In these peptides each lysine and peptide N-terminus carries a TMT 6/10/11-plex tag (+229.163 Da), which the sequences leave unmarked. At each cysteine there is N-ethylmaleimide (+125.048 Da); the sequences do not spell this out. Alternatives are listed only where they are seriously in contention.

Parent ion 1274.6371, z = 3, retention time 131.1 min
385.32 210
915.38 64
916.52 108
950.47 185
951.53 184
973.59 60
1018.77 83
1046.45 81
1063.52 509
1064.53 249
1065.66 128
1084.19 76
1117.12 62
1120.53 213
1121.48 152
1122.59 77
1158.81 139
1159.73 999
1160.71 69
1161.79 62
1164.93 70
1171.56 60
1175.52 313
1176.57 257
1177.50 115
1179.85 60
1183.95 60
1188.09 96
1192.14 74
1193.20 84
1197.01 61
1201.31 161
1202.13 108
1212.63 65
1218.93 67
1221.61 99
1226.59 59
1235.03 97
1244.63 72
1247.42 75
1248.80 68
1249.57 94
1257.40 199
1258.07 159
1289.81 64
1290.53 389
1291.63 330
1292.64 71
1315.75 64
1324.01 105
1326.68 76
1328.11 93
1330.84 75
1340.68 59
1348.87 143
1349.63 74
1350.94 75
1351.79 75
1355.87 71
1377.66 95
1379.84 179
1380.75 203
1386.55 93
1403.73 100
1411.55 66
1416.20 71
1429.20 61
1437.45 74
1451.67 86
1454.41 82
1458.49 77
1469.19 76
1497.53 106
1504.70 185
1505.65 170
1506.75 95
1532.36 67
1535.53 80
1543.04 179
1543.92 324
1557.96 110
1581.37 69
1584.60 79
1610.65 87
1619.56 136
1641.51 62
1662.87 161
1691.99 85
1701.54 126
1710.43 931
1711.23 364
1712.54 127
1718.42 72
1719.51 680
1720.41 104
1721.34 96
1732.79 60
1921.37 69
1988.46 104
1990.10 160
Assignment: TVSYN(+0.98)GVLGPECGTEDINLTLDPYSENSIPLR [moderate]; alternatively TVSYNGVLGPECGTEDIN(+0.98)LTLDPYSENSIPLR [very low]
Same sequence; the site is what is uncertain.
Precursor neutral mass: 3820.889 Da
Fragment ions (top candidate): [(385.32, "y3+"), (915.38, "y8+"), (1046.45, "b17++ or b8-H2O+"), (1159.73, "b19++"), (1175.52, "y10+"), (1176.57, "y10+ iso1"), (1201.31, "b20-H2O++"), (1290.53, "y11+"), (1291.63, "y11+ iso1"), (1324.01, "b22++"), (1379.84, "y24++"), (1386.55, "y12-NH3+"), (1403.73, "y12+"), (1454.41, "b24++"), (1497.53, "b25++"), (1504.70, "y13+"), (1505.65, "y13+ iso1"), (1619.56, "b27++"), (1662.87, "b28++"), (1710.43, "b29-H2O++"), (1719.51, "b29++")]

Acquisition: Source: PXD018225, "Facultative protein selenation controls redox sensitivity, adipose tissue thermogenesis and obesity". Derived from Mus musculus. The proteins had been digested by trypsin. Fragmentation: CID; instrument: LTQ Orbitrap Velos. Expect fragment mass errors of up to 0.5 m/z.